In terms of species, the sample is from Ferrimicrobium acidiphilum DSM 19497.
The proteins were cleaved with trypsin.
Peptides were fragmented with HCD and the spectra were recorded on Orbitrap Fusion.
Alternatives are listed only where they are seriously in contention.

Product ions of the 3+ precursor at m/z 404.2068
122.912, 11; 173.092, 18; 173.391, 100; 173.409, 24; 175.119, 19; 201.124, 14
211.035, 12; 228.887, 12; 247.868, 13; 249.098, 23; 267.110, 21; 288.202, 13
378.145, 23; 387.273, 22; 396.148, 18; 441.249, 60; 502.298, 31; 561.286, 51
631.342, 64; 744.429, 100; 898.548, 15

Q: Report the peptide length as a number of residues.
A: The peptide has 10 residues.

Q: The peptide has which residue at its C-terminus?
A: Residue: arginine (R).

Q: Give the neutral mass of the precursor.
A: 1209.599 Da = 3 × (m/z − 1.00728).

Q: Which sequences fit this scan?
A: AEEHLEDVLR
Est. probability: 99%

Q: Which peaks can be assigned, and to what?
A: 175.119 = y1 +R; 288.202 = y2 +L; 387.273 = y3 +V; 502.298 = y4 +D; 631.342 = y5 +E; 744.429 = y6 +L; 441.249 = y7++ +H; 561.286 = y9-H2O++; 173.092 = a2; 249.098 = int(EH-H2O); 267.110 = int(EH)

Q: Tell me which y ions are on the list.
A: y1, y2, y3, y4, y5, y6 and y7.